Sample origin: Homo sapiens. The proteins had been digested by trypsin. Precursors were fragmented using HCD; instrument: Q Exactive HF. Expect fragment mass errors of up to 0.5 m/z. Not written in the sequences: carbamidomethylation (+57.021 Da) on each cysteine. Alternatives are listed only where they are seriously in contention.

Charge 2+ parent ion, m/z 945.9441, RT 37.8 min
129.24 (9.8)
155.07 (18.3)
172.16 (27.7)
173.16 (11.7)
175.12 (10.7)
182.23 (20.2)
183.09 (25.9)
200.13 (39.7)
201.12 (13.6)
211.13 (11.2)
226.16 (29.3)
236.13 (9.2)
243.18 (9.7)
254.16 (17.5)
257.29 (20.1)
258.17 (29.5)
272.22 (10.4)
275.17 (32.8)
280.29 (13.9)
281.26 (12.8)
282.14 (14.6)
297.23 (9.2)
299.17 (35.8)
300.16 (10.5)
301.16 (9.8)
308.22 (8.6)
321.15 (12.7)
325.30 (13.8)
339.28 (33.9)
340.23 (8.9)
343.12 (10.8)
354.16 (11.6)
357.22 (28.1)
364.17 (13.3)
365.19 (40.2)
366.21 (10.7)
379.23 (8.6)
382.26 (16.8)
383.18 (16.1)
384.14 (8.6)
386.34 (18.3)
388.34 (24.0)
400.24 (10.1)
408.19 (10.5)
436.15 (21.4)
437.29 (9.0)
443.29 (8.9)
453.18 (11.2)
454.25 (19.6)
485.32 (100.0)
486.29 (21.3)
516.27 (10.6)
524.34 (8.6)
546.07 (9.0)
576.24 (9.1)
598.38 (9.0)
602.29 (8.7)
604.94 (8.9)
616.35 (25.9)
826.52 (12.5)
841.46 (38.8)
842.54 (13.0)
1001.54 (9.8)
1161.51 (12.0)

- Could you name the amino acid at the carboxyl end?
  K, that is, lysine.

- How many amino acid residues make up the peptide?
  Peptide length = 17 residues.

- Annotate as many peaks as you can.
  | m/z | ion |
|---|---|
| 275.17 | y2 +QK |
| 388.34 | y3 +L |
| 485.32 | y4 +P |
| 616.35 | y5 +M |
| 841.46 | y7 +PQ |
| 1001.54 | y8 +C |
| 1161.51 | y9 +C |
| 200.13 | b2 +QA |
| 299.17 | b3 +V |
| 400.24 | b4 +T |
| 258.17 | y2-NH3 |
| 598.38 | y5-H2O |
| 183.09 | b2-NH3 |
| 282.14 | b3-NH3 |
| 382.26 | b4-H2O |
| 453.18 | b5-H2O |
| 454.25 | b5-NH3 |
| 524.34 | b6-H2O |
| 172.16 | a2 |
| 443.29 | a5 |
| 486.29 | y4+i |
| 842.54 | y7+i |

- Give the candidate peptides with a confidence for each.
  {"QAVTAASTCCPQMPLQK": "99%"}

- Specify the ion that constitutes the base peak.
  m/z 485.32 corresponds to y4, i.e. the last 4 residues (PLQK), charge 1+.

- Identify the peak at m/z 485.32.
  mz=485.32; ion=y4; description=the last 4 residues (PLQK), charge 1+

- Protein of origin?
  ATP-dependent RNA helicase DDX51 (DDX51, Q8N8A6), residues 411 to 427.

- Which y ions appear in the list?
  y2, y3, y4, y5, y7, y8 and y9.